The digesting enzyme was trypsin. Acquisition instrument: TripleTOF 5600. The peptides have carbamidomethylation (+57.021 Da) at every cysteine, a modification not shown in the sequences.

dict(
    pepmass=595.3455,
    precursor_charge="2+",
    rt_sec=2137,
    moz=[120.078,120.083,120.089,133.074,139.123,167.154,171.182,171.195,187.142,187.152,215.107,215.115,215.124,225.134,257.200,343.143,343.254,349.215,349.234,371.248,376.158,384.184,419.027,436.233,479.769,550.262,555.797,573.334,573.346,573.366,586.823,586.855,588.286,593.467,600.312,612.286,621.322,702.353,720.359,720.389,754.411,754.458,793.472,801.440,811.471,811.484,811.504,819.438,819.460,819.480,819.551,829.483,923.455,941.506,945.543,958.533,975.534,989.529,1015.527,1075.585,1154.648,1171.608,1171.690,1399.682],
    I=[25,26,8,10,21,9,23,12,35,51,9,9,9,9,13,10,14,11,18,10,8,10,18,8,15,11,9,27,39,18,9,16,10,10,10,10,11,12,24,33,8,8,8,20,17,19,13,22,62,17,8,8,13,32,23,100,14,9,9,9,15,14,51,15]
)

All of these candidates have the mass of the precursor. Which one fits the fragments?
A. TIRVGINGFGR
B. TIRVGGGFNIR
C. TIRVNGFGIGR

TIRVGINGFGR, option A. Ion types: b and y; matched: 8 for A, 3 for B and 5 for C.

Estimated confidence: 99%
Marked peaks:
* 958.53 = b9
* 187.14 = a2
* 720.39 = y7
* 941.51 = b9-NH3
* 120.08 = immonium F
* 819.44 = y8
* 811.48 = b8
* 479.77 = b9++
* 975.53 = y9
* 215.12 = y2-NH3
* 586.82 = prec-NH3++
* 436.23 = y4
* 793.47 = b8-H2O
* 754.46 = b7
* 376.16 = int. NGFG